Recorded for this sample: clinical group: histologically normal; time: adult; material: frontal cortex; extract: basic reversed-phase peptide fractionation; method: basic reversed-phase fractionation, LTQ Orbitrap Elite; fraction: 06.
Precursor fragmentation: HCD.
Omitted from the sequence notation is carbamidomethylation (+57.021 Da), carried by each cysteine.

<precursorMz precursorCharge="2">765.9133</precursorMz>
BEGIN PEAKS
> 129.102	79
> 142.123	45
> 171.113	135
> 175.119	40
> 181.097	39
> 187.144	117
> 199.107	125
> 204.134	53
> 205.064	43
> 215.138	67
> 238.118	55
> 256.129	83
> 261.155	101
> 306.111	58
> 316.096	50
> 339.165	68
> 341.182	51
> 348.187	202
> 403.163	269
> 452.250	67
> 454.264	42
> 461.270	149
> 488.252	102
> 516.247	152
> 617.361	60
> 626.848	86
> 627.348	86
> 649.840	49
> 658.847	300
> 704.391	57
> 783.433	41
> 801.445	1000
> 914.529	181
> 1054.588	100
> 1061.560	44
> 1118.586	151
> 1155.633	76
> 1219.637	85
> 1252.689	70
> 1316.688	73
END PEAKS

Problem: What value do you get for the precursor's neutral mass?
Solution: Take the m/z, subtract 1.00728, multiply what remains by 2, and you get 1529.812 Da.

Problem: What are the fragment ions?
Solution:
mz,ion
204.134,y2
261.155,y3
348.187,y4
461.270,y5
617.361,y7
704.391,y8
801.445,y9
914.529,y10
1061.560,y11
1118.586,y12
1219.637,y13
1316.688,y14
658.847,y14²⁺
215.138,b2
129.102,y1-H2O
783.433,y9-H2O
1054.588,y12-CH4SO
1155.633,y13-CH4SO
1252.689,y14-CH4SO
626.848,y14-CH4SO²⁺
649.840,y14-H2O²⁺
452.250,b5-H2O
187.144,a2
171.113,int(TP-CO)
181.097,int(TP-H2O)
199.107,int(TP)
205.064,int(GM(ox))
238.118,int(PTG-H2O)
256.129,int(PTG)
306.111,int(TGM(ox))
341.182,int(PSGV)
403.163,int(PTGM(ox))
454.264,int(PSGVL)
516.247,int(PTGM(ox)L)
627.348,y14-CH4SO²⁺ M+1

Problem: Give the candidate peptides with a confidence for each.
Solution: LTPTGM(ox)LPSGVLSGGK
Certainty: very strong, 99%

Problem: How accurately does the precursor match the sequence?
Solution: m/z calculated: 765.9134. Resulting error: -0.2 ppm.

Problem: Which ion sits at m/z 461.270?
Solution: You are looking at y5 at m/z 461.270, which corresponds to the last 5 residues (LSGGK), charge 1+.